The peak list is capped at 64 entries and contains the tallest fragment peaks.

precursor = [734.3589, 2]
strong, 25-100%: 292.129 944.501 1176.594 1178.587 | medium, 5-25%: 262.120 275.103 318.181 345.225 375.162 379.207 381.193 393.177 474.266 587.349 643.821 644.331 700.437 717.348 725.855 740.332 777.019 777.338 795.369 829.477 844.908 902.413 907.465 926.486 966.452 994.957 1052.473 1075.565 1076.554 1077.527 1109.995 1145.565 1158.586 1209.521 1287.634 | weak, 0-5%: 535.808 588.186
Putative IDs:
  YQTMDELLEGLR: 99%
Mods: none; Elemental formula: C63H102N16O22S; Calculated mass: 1466.7075 Da; Share of listed intensity explained: 56%; Cleavages seen: 8 of 11; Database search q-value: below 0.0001; Taxon: Myxococcus xanthus; Observed mass: 1466.703 Da
Fragment matches: 275.103 [b2-17]; 292.129 [b2]; 345.225 [y3]; 375.162 [b3-18]; 393.177 [b3]; 474.266 [y4]; 587.349 [y5]; 643.821 [y11-18(2+)]; 700.437 [y6]; 725.855 [precursor-17(2+)]; 829.477 [y7]; 926.486 [y8-18]; 944.501 [y8]; 1158.586 [y10-18]; 1176.594 [y10]; 1287.634 [y11-17]

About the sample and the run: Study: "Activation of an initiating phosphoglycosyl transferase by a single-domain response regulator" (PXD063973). Species sampled: Myxococcus xanthus DK 1622. The sample: strain: DK1622 background; material: cells. Digestion protease: trypsin. Spectra were recorded on Orbitrap Exploris 480 using HCD fragmentation.